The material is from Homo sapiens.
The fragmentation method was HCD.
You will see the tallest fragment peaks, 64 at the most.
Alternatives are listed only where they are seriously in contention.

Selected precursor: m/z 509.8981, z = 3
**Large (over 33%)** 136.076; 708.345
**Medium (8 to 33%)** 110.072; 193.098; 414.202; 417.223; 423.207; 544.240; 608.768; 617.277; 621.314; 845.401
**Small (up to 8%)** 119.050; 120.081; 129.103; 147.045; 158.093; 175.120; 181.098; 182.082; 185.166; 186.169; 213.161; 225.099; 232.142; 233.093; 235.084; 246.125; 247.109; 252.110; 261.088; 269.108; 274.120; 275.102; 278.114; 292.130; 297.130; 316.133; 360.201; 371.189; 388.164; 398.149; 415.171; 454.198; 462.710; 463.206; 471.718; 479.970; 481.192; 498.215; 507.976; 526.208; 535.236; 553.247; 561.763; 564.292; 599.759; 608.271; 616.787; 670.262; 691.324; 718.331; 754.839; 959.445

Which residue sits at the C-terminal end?
Residue: arginine (R).

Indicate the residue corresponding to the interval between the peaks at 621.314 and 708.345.
The separation is 87.031, consistent with serine (S) at residue mass 87.032.

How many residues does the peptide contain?
Peptide length = 14 residues.

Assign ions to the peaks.
110.072	Imm-H
120.081	Imm-F
136.076	Imm-Y
158.093	y1-17
175.120	y1
225.099	int. HS
232.142	y2
252.110	int. NH
278.114	b3
292.130	int. YQ
360.201	y3
388.164	b4-18
414.202	y8-18^2+
415.171	int. YNH
417.223	y4
423.207	y8^2+
471.718	y9-17^2+
553.247	y10-17^2+
561.763	y10^2+
564.292	y5
616.787	y11-18^2+
617.277	y11-17^2+
621.314	y6
691.324	y7-17
708.345	y7
845.401	y8
959.445	y9

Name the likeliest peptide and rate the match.
GGYQYNHSGFGQGR
Est. probability: 99%

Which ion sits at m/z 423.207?
m/z 423.207 = y8^2+; the last 8 residues (HSGFGQGR), charge 2+.

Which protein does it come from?
Protein FAM98A (FAM98A, Q8NCA5), residues 501 to 514.

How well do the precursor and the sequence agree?
The m/z calculates to 509.8956, so the error is +4.8 ppm.